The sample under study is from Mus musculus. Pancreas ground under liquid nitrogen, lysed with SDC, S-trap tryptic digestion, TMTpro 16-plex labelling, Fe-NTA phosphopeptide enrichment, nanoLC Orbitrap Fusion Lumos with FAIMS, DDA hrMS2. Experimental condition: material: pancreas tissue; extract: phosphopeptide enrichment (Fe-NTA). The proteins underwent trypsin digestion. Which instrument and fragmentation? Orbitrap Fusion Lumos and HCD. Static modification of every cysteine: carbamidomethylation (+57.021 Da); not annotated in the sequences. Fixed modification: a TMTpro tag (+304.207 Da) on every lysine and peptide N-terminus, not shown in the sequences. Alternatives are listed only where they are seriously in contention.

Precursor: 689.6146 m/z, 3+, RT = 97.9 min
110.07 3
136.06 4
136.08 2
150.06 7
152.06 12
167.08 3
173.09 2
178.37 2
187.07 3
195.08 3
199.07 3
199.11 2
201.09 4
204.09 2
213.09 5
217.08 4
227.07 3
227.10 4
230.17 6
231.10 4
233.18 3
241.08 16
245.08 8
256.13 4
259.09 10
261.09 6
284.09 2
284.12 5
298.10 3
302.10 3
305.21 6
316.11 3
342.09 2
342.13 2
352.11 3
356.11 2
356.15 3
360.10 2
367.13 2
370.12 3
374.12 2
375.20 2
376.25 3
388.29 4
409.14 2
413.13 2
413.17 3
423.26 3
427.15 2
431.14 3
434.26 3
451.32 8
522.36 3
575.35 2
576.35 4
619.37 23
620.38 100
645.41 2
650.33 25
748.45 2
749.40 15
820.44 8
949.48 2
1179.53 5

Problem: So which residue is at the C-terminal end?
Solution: M = methionine.

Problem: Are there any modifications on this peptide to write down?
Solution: The answer is yes: phosphorylation on S11.

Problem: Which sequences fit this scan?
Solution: ETDVAEDDVDS[+79.9663]VEEM (prob. 0.99)

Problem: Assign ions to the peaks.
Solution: {"150.06": "y1", "434.26": "b1", "650.33": "b3", "749.40": "b4", "820.44": "b5", "949.48": "b6", "1179.53": "b8", "261.09": "y2-H2O", "305.21": "whole tag"}

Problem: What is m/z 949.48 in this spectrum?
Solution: m/z 949.48, ion b6, the first 6 residues (ETDVAE), charge 1+.

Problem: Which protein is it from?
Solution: Pre-rRNA-processing protein TSR2 homolog (Tsr2, Q8C8T8), residues 132 to 146.

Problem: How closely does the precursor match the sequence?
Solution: The deviation from the calculated m/z of 689.6155 is -1.3 ppm.

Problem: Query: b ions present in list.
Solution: b1, b3, b4, b5, b6 and b8.